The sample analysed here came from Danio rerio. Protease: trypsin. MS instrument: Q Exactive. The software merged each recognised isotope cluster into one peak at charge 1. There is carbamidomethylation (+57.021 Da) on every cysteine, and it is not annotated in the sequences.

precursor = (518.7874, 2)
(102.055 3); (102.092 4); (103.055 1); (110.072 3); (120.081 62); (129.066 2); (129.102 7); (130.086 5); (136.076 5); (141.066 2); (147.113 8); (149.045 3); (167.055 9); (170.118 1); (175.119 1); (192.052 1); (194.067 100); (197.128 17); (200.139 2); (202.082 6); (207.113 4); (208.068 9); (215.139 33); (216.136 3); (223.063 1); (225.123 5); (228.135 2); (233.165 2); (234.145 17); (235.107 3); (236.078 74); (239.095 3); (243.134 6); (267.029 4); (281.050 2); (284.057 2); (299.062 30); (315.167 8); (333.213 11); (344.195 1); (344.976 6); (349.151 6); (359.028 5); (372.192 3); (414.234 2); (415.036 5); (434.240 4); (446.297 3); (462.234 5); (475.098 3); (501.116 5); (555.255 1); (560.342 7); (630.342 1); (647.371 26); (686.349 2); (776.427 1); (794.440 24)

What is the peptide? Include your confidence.
ELFSNIVSK [0.99]

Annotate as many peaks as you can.
a_1 102.055; imm F 120.081; y_1-H2O 129.102; y_1-NH3 130.086; y_1 147.113; a_2 215.139; y_2-H2O 216.136; b_2-H2O 225.123; y_2 234.145; b_2 243.134; int. SNI 315.167; y_3 333.213; int. FSN 349.151; b_3-H2O 372.192; int. SNIV 414.234; y_4 446.297; int. LFSN 462.234; y_5 560.342; y_6-NH3 630.342; y_6 647.371; b_6-H2O 686.349; y_7-H2O 776.427; y_7 794.440

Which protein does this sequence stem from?
Bifunctional purine biosynthesis protein ATIC (atic, B3DKL0), residues 397 to 405.